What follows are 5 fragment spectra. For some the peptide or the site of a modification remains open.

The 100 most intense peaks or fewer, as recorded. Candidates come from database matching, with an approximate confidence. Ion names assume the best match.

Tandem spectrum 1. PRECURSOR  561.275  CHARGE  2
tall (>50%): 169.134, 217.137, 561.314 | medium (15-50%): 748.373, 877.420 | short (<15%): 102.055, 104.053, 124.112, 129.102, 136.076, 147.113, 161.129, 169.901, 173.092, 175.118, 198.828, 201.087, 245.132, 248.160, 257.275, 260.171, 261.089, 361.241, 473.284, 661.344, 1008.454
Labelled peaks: y2 +AR[+14.0157] at 260.171, y4 +NV at 473.284, y6 +GM at 661.344, y7 +S at 748.373, y8 +E at 877.420, y9 +M at 1008.454, b2 +LM at 245.132, a2 at 217.137, internal-ME at 261.089, imm(E) at 102.055, imm(M) at 104.053
Rank 1: LMESGMNVAR[+14.0157] - low

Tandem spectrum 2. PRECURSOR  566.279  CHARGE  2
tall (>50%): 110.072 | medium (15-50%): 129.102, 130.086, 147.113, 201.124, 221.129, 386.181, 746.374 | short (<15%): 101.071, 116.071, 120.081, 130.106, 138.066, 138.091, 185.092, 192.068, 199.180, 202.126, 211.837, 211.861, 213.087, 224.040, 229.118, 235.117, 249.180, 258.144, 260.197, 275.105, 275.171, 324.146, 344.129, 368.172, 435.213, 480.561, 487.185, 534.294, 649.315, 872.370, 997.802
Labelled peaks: y1 +K at 147.113, y2 +I at 260.197, y4 +ME[+14.0157] at 534.294, y5 +D at 649.315, y6 +P at 746.374, b3 +TFH at 386.181, b7 at 872.370, y1-H2O at 129.102, y1-NH3 at 130.086, b3-H2O at 368.172, a2 at 221.129, internal-PD-CO at 185.092, internal-PD at 213.087, internal-HP at 235.117, internal-ME[+14.0157] at 275.105, internal-PDM at 344.129, internal-PDME[+14.0157] at 487.185, imm(H) at 110.072, imm(F) at 120.081, y1-H2O iso1 at 130.106
Rank 1: TFHPDME[+14.0157]IK - high

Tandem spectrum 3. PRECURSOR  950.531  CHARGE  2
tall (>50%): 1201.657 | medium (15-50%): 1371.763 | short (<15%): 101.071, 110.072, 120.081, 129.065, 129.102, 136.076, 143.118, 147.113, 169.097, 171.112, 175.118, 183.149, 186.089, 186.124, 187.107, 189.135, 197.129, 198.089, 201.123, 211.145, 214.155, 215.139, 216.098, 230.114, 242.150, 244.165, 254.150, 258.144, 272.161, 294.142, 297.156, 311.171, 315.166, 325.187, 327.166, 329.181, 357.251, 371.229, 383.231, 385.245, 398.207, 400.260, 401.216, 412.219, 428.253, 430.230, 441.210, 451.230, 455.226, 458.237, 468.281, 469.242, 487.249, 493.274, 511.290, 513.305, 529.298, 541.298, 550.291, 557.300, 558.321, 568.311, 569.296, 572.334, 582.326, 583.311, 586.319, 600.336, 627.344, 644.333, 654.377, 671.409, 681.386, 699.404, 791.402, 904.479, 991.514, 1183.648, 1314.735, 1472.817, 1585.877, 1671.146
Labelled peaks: y1 +R at 175.118, y3 +PD[+14.0157] at 401.216, y4 +G at 458.237, y5 +V at 557.300, y6 +S at 644.333, y7 +F at 791.402, y8 +I at 904.479, y9 +S at 991.514, y11 +PL at 1201.657, y12 +I at 1314.735, y13 +G at 1371.763, y14 +T at 1472.817, y15 +L at 1585.877, b2 +VS at 187.107, b3 +Q at 315.166, b4 +L at 428.253, b5 +T at 529.298, b6 +G at 586.319, b7 +I at 699.404, y4-NH3 at 441.210, y9-H2O^2+ at 487.249, y11-H2O at 1183.648, b2-H2O at 169.097, b3-H2O at 297.156, b5-H2O at 511.290, b6-H2O at 568.311, b6-NH3 at 569.296, b7-H2O at 681.386, a6 at 558.321, a7 at 671.409, internal-GI-CO at 143.118, internal-GI at 171.112, internal-IP-CO at 183.149, internal-LT-H2O at 197.129, internal-SQ-H2O at 198.089, internal-LS at 201.123, internal-IP at 211.145, internal-QL-CO at 214.155, internal-LT at 215.139, internal-SQ at 216.098, internal-QL at 242.150, internal-VGP at 254.150, internal-LTG at 272.161, internal-SQL-H2O at 311.171, internal-SQL at 329.181, internal-LTGI at 385.245, internal-SQLT at 430.230, imm(Q) at 101.071, imm(F) at 120.081
Rank 1: VSQLTGIPLSIFSVGPD[+14.0157]R - low / VSQLTGIPLSIFSVGPDR[+14.0157] - very low
The site of the modification is ambiguous.

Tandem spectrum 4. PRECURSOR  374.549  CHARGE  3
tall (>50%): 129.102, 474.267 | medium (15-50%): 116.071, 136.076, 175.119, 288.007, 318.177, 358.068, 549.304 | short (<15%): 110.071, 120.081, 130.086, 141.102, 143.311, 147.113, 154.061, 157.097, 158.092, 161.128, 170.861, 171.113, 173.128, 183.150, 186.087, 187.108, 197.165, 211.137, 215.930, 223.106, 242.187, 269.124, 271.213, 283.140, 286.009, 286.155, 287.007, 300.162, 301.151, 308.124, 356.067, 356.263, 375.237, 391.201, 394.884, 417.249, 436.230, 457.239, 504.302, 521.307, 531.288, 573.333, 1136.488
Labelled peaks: y1 +R at 175.119, y2 +E[+14.0157] at 318.177, y3 +V at 417.249, y4 +G at 474.267, y5 +V at 573.333, b2 +KI at 242.187, b5 +SYG at 549.304, y1-NH3 at 158.092, y2-H2O at 300.162, y2-NH3 at 301.151, y4-NH3 at 457.239, b5-H2O at 531.288, a5 at 521.307, internal-GV-CO at 129.102, internal-GV at 157.097, internal-SYG at 308.124, imm(Y) at 136.076
Rank 1: KISYGVGVE[+14.0157]R - high

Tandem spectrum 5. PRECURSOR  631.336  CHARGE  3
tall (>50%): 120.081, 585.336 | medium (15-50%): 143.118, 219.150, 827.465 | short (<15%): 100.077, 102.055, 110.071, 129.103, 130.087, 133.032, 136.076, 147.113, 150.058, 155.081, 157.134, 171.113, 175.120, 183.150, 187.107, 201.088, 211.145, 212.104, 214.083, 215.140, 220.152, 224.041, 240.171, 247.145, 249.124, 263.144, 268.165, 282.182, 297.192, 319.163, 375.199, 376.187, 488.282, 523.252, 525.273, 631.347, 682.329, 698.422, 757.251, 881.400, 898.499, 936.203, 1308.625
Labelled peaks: none made
Rank 1: unknown

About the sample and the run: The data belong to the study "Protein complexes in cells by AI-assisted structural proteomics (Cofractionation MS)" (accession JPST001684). The sample comes from Bacillus subtilis subsp. subtilis str. 168. Protein digestion was performed with trypsin. What were the spectra measured on? Q Exactive.